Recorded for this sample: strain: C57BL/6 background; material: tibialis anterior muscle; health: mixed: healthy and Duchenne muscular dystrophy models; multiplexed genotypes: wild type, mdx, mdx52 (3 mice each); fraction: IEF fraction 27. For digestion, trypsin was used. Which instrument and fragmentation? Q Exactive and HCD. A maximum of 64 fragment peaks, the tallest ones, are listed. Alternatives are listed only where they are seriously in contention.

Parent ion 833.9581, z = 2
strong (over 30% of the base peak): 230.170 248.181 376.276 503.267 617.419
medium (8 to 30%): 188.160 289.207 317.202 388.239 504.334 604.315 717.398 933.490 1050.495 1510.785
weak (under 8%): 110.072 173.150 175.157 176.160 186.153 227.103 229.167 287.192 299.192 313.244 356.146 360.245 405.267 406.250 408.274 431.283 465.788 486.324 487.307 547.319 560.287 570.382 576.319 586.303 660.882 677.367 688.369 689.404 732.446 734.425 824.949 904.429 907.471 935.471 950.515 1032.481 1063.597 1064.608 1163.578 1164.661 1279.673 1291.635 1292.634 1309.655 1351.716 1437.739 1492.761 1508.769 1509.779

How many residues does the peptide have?
The peptide has 10 residues.

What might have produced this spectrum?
{"(+229.16)-SADTLW(+31.99)DIQK(+229.16)": "90%"}

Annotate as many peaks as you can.
376.276: y1; 504.334: y2; 617.419: y3; 732.446: y4; 950.515: y5; 1063.597: y6; 1279.673: y8; 317.202: b1; 388.239: b2; 503.267: b3; 604.315: b4; 717.398: b5; 935.471: b6; 1050.495: b7; 1163.578: b8; 1291.635: b9; 486.324: y2-H2O; 487.307: y2-NH3; 933.490: y5-NH3; 586.303: b4-H2O; 1032.481: b7-H2O; 289.207: a1; 360.245: a2; 576.319: a4; 689.404: a5; 907.471: a6; 824.949: parent-H2O^2; 230.170: whole tag; 1064.608: y6 M+1; 1292.634: b9 M+1

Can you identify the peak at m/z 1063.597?
The peak at m/z 1063.597 is assigned to y6, which represents the last 6 residues (LWDIQK), charge 1+.

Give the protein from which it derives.
L-lactate dehydrogenase B chain (Ldhb, P16125), residues 320 to 329.

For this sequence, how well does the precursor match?
Calculation gives m/z 833.9562, hence an error of +2.2 ppm.